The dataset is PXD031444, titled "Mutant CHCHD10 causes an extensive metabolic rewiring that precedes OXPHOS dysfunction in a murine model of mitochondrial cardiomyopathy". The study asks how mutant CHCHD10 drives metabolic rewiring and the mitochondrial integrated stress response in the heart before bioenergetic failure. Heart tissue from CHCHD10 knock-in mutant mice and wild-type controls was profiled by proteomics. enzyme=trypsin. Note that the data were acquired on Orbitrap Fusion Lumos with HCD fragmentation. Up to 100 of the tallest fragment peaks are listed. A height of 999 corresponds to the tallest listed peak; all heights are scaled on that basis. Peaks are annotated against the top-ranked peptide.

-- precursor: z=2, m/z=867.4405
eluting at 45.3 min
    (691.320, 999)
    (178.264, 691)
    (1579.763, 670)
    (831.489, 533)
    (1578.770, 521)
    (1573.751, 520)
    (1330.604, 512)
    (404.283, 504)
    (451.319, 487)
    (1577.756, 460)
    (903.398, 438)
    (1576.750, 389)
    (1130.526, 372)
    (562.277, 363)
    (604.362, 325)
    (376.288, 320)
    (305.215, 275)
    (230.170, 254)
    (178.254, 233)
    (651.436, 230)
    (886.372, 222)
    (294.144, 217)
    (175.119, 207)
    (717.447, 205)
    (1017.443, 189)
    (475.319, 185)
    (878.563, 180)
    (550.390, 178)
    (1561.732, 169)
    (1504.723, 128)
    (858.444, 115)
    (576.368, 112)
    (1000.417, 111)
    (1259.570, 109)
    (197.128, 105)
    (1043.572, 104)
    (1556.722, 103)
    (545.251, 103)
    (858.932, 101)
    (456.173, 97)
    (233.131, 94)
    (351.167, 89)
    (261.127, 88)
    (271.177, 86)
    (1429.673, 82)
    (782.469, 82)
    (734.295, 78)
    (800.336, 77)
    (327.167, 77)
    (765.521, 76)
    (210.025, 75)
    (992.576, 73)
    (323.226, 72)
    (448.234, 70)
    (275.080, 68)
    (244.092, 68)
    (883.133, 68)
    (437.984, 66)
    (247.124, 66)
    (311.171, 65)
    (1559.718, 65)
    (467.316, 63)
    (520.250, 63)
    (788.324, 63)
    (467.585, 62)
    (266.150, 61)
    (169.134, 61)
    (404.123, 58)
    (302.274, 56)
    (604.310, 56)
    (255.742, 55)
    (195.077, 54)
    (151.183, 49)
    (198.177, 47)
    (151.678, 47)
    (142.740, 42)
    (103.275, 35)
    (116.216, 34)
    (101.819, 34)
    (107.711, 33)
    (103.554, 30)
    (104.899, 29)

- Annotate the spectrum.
  175.119 → y_1 +R
448.234 → y_3 +C[Carbamidomethyl]I
562.277 → y_4 +N
691.320 → y_5 +E
903.398 → y_7 +PD
1017.443 → y_8 +N
1130.526 → y_9 +L
1259.570 → y_10 +E
1330.604 → y_11 +A
404.283 → b_1 +[TMTpro]-V
475.319 → b_2 +A
604.362 → b_3 +E
717.447 → b_4 +L
831.489 → b_5 +N
1043.572 → b_7 +PD
271.177 → y_2-NH3
545.251 → y_4-NH3
886.372 → y_7-NH3
1000.417 → y_8-NH3
1429.673 → b_10-NH3
376.288 → a_1
576.368 → a_3
858.444 → precursor-H2O++
858.932 → precursor-NH3++
244.092 → int(EN)
275.080 → int(NC[Carbamidomethyl])
404.123 → int(ENC[Carbamidomethyl])
456.173 → int(NPDE)
305.215 → intact tag

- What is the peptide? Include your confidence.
  [TMTpro]-VAELNPDENC[Carbamidomethyl]IR
Confidence in the match: 0.90